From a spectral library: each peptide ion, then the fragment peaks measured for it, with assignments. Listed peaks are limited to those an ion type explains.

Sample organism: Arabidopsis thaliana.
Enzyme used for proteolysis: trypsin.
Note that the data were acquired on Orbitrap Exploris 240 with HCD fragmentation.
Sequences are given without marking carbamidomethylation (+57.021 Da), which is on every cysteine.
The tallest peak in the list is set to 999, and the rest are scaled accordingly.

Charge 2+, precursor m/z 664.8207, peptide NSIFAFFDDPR
120.081 801 F immonium
174.088 134 a2
175.120 166 y1
184.073 73 b2-H2O
185.056 46 b2-NH3
191.119 23 int FA-CO
202.083 200 b2
219.114 26 int FA
233.165 61 int IF-CO
255.146 46 y2-NH3
261.161 35 int IF
272.173 999 y2
287.173 27 a3
297.157 148 b3-H2O
315.168 169 b3
387.200 21 y3
649.299 41 y5
796.373 52 y6
867.408 77 y7
1014.478 80 y8
Confidence: almost certain

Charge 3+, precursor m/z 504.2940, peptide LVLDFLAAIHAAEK
110.072 79 H immonium
120.081 974 F immonium
129.103 122 y1-H2O
130.087 71 y1-NH3
147.113 131 y1
185.165 999 a2
201.124 153 int LD-CO
209.105 33 int HA
213.160 250 b2
229.119 164 int LD
233.166 142 int FL-CO
235.109 113 int DF-CO
258.145 31 y2-H2O
261.161 94 int FL
263.105 64 int DF
276.161 41 y2
332.198 29 int FLA
376.187 220 int LDF
405.726 25 y8++
418.231 53 y4
447.227 43 int DFLA
462.268 52 y9++
555.291 151 y5
593.323 53 y11++
650.365 44 y6-H2O
668.376 124 y6
739.414 191 y7
810.452 355 y8
923.528 126 y9
1070.604 56 y10
1185.620 42 y11
Confidence: almost certain

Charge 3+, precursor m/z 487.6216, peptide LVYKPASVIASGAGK
129.103 999 y1-H2O
130.088 146 y1-NH3
136.076 394 Y immonium
147.113 255 y1
185.165 470 a2
204.136 102 y2
213.160 153 b2
419.226 143 y5
490.264 207 y6
603.349 121 y7
858.512 81 b8
957.536 156 y11
Confidence: almost certain